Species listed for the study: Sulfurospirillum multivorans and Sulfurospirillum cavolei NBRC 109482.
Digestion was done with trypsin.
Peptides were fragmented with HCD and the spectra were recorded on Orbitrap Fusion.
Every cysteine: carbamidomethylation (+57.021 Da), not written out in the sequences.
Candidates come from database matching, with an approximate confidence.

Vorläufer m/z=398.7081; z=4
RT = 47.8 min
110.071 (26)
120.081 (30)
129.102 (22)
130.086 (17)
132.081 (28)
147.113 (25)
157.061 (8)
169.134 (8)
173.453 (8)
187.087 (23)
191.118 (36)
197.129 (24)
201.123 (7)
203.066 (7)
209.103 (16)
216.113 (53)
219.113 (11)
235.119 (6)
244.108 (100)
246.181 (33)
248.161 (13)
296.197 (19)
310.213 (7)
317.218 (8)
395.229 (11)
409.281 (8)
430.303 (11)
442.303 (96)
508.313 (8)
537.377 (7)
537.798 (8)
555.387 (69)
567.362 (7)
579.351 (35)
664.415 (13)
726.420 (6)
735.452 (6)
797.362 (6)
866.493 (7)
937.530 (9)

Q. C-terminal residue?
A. K, lysine.

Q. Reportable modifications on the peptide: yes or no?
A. No.

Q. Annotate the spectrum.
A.
110.071  imm H
147.113  y(1)
129.102  y(1)-H2O
130.086  y(1)-NH3
664.415  y(6)
430.303  y(4)
937.530  y(9)
537.798  y(10)^2+
317.218  y(3)
866.493  y(8)
567.362  y(5)
735.452  y(7)

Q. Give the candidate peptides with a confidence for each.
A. MSDLAHAMAPHLGIK
Confidence in the match: secure
Next best: none in contention
Likely interfering peptide: AFALFTK, 2+, precursor 399.23. Ions: b(2) 219.113, y(2) 248.161, y(3) 395.229, y(4) 508.313, y(5) 579.351, y(6) 726.420